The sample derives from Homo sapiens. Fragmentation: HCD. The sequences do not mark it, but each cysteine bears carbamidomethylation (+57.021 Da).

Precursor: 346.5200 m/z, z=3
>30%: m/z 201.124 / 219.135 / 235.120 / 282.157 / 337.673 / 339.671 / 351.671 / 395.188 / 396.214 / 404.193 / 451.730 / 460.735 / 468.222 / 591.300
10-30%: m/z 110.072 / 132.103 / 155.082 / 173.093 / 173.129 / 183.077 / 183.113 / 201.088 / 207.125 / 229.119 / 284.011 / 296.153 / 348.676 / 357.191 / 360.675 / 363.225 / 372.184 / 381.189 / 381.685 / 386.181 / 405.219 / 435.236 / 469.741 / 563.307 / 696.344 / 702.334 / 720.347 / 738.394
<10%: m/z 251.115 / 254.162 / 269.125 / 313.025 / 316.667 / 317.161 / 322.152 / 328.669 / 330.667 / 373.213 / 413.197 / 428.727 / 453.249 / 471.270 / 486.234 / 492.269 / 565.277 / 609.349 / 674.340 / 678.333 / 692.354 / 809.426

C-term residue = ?
Residue: leucine or isoleucine (L/I).

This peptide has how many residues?
Its length is 9 residues.

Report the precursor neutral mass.
Computed: 1036.538 Da. Method: (m/z − 1.00728) × 3.

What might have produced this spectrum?
* VEAERPHSL, near certain, 99%

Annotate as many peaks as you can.
110.072: imm H; 132.103: y1; 201.124: a2; 219.135: y2; 229.119: b2; 322.152: internal-PHS; 357.191: internal-AER; 396.214: y7-H2O(2+); 405.219: y7(2+); 435.236: y4-H2O; 453.249: y4; 460.735: y8-H2O(2+); 469.741: y8(2+); 486.234: internal-EAER; 609.349: y5; 738.394: y6; 809.426: y7

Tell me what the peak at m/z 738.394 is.
That peak, m/z 738.394, is y6: the last 6 residues (ERPHSL), charge 1+.